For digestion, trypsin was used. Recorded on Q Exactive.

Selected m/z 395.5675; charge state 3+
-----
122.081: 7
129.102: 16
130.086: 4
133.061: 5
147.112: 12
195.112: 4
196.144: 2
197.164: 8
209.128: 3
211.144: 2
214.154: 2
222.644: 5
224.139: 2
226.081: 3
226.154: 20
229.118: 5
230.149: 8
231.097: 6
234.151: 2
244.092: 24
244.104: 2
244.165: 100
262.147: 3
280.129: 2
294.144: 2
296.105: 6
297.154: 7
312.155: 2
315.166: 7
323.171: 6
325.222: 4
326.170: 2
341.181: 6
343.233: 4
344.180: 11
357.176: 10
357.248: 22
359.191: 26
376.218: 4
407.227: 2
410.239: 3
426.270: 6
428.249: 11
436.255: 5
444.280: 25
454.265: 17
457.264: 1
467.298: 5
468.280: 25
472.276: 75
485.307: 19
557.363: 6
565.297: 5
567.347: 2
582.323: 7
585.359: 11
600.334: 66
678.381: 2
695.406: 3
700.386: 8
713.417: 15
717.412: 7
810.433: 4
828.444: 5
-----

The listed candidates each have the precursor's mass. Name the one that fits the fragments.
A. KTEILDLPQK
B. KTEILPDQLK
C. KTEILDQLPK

Choice C, KTEILDQLPK. Matched b and y ions stand at 9 for A, 7 for B and 12 for C.

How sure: very strong
Marked peaks:
* 244.165 = y(2)
* 472.276 = b(4)
* 600.334 = y(5)
* 359.191 = b(3)
* 468.280 = y(4)-17
* 444.280 = a(4)
* 244.092 = int(DQ)
* 357.248 = y(3)
* 226.154 = y(2)-18
* 485.307 = y(4)
* 454.265 = b(4)-18
* 129.102 = y(1)-18
* 713.417 = y(6)
* 147.112 = y(1)
* 344.180 = int(TEI)
* 585.359 = b(5)
* 357.176 = int(LDQ)
* 700.386 = b(6)
* 230.149 = b(2)
* 582.323 = y(5)-18
* 231.097 = int(TE)
* 557.363 = a(5)
* 341.181 = b(3)-18
* 467.298 = y(4)-18
* 828.444 = b(7)
* 229.118 = int(LD)
* 810.433 = b(7)-18
* 130.086 = y(1)-17
* 695.406 = y(6)-18
* 211.144 = int(LP)
* 326.170 = int(TEI-18)
* 567.347 = b(5)-18
* 457.264 = int(TEIL)